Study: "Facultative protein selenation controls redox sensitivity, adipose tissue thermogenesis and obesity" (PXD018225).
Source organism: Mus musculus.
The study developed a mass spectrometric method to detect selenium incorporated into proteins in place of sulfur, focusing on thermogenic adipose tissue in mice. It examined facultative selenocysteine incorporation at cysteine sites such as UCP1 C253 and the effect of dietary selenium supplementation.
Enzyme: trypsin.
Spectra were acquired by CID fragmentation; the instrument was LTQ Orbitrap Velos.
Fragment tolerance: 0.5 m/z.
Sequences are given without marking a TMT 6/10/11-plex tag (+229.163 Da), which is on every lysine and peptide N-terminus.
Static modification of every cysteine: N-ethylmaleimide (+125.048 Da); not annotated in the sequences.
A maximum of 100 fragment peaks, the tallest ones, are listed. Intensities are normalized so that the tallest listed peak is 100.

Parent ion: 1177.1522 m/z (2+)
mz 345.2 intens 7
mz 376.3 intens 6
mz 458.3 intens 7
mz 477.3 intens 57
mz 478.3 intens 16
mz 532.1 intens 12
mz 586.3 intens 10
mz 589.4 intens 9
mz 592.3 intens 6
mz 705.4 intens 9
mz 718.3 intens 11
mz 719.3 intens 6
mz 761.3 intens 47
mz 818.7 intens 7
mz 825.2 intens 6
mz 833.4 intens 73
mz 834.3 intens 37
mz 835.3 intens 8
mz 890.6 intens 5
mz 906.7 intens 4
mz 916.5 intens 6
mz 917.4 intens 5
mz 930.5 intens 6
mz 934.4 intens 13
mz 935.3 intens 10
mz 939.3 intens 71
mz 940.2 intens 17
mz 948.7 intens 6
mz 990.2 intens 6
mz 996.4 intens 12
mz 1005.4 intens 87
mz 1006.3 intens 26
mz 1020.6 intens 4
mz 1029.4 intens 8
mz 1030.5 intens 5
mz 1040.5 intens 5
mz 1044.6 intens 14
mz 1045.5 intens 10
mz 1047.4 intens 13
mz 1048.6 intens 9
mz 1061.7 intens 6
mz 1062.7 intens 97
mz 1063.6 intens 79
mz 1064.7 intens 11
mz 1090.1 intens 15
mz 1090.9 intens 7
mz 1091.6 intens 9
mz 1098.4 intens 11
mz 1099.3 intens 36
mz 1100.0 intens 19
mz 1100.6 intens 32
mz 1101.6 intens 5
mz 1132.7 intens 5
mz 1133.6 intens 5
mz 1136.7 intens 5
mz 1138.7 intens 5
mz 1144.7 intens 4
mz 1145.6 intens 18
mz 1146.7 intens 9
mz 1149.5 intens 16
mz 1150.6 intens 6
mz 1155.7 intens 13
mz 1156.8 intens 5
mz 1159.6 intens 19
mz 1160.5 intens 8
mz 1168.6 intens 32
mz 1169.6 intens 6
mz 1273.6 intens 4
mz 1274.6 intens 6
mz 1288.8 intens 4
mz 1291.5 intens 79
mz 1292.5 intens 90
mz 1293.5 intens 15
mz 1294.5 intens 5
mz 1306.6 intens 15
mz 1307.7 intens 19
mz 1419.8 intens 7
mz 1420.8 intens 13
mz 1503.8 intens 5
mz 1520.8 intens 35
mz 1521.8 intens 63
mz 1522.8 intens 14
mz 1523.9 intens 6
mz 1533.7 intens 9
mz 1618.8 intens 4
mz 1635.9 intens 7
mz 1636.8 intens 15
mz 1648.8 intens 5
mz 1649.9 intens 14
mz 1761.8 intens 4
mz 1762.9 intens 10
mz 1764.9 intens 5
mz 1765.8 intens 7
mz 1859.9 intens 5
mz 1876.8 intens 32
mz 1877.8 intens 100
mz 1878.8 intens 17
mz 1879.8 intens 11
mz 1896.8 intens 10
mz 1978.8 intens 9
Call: DIMEDTIEDKLDTK
Confidence in the match: near certain
Close rivals: none found
Precursor error: +8.3 ppm
Share of listed intensity explained: 50%
Bond coverage: 12 of 13
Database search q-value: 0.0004
Protein match: Syntaxin-binding protein 1 (Stxbp1, O08599)
Protein positions: 484-497
Observed mass: 2352.290 Da
Stretches of unproven order: E8-D9
Peak labels: y5 1062.7, y13 2+ 1005.4, y5 isotope 1063.6, b9 1291.5, b5 833.4, y2 477.3, y9 2+ 761.3, b5 isotope 834.3, y9 1520.8, b12 1876.8, prec-H2O 2+ 1168.6, y6-H2O 1159.6, y2 isotope 478.3, y7 1306.6, y5-H2O 1044.6, b6 934.4, b7 1047.4, b4 718.3, y5-H2O isotope 1045.5, b7 isotope 1048.6, b3 589.4, y4 705.4, b7-H2O 1029.4, y6-H2O isotope 1160.5, b1 345.2, b2 458.3, y10 1635.9, y8 1419.8, y3 592.3, b4 isotope 719.3, b6-H2O 916.5, y1 376.3, b10 1648.8, b12-NH3 1859.9, y9-NH3 1503.8, y11 1764.9, y10-NH3 1618.8, y7-H2O 1288.8, b11 1761.8, b9-H2O 1273.6